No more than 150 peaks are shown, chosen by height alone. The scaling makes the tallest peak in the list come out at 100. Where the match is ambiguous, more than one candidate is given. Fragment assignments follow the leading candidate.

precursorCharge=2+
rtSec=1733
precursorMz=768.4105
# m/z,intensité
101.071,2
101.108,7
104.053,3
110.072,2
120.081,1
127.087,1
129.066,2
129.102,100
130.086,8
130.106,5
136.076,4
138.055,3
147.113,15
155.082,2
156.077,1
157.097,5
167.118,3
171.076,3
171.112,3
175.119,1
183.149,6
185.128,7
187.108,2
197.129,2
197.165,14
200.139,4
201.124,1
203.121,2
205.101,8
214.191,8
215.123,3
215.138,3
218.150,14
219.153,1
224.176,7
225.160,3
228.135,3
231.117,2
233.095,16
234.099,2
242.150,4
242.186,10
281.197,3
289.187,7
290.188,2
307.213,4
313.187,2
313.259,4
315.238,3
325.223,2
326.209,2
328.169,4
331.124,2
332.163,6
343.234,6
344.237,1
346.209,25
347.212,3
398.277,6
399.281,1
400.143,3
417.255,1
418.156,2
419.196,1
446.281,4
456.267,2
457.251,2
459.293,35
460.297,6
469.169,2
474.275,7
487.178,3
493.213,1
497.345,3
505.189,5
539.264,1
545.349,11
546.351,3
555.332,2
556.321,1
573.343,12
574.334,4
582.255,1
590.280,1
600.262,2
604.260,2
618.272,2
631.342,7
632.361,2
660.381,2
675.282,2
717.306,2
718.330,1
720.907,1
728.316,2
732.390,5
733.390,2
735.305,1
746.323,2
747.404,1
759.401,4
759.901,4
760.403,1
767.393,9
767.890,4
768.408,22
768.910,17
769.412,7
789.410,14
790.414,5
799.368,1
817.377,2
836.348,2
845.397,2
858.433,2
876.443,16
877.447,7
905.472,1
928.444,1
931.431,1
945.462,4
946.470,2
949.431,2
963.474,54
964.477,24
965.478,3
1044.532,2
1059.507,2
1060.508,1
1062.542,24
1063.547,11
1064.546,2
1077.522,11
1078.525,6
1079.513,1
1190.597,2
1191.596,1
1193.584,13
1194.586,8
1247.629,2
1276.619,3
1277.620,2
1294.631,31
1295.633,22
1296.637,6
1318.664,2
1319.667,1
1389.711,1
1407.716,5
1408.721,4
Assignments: 147.11 y1, 218.15 y2, 289.19 y3, 346.21 y4, 459.29 y5, 631.34 y7, 732.39 y8, 789.41 y9, 876.44 y10, 963.47 y11, 1062.54 y12, 1193.58 y13, 1294.63 y14, 1407.72 y15, 242.19 b2, 343.23 b3, 474.28 b4, 573.34 b5, 660.38 b6, 747.40 b7, 905.47 b9, 1077.52 b11, 539.26 b11++, 1247.63 b13, 1318.66 b14, 1389.71 b15, 129.10 y1-H2O, 130.09 y1-NH3, 200.14 y2-H2O, 201.12 y2-NH3, 858.43 y10-H2O, 1044.53 y12-H2O, 1276.62 y14-H2O, 224.18 b2-H2O, 225.16 b2-NH3, 325.22 b3-H2O, 326.21 b3-NH3, 456.27 b4-H2O, 457.25 b4-NH3, 555.33 b5-H2O, 556.32 b5-NH3, 1059.51 b11-H2O, 101.11 a1, 214.19 a2, 315.24 a3, 446.28 a4, 545.35 a5, 759.40 precursor-H2O++, 759.90 precursor-NH3++, 768.41 precursor++, 101.07 internal GA-CO, 129.07 internal GA, 171.11 internal IG, 187.11 internal VS, 197.13 internal IT-H2O, 203.12 internal MV-CO, 205.10 internal TM-CO, 215.14 internal IT, 231.12 internal MV, 233.10 internal TM, 242.15 internal IGA, 313.19 internal IGAA, 331.12 internal GTGD, 332.16 internal TMV, 419.20 internal TMVS, 104.05 immonium M, 130.11 y1-H2O iso1, 219.15 y2 iso1, 234.10 internal TM iso1, 290.19 y3 iso1, 344.24 b3 iso1, 347.21 y4 iso1, 460.30 y5 iso1, 546.35 a5 iso1, 733.39 y8 iso1, 760.40 precursor-NH3++ iso1, 768.91 precursor++ iso1, 769.41 precursor++ iso2, 790.41 y9 iso1, 877.45 y10 iso1, 964.48 y11 iso1, 965.48 y11 iso2, 1060.51 b11-H2O iso1, 1063.55 y12 iso1, 1064.55 y12 iso2, 1078.53 b11 iso1, 1194.59 y13 iso1, 1277.62 y14-H2O iso1, 1295.63 y14 iso1, 1296.64 y14 iso2, 1319.67 b14 iso1, 1408.72 y15 iso1
Candidate: KITMVSSGTGDIGAAK (prob. 0.99)
Modifications: none
Molecular formula: C64H114N18O23S
Bonds covered: 14 of 15
Protein's organism: Drosophila melanogaster
Measured neutral mass: 1534.806 Da
Order taken from the database: G10-D11

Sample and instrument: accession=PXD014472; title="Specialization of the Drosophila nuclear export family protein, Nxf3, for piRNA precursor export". This sample is of Drosophila melanogaster origin. Sample details: strain: w1118; material: ovary; genotype: wild type (control); time: 3-5 days old; treatment: Nxf3 immunoprecipitation; extract: anti-Nxf3 immunoprecipitate, on-bead trypsin digest. The enzyme used for digestion was trypsin. Spectra were recorded on Q Exactive HF using HCD fragmentation.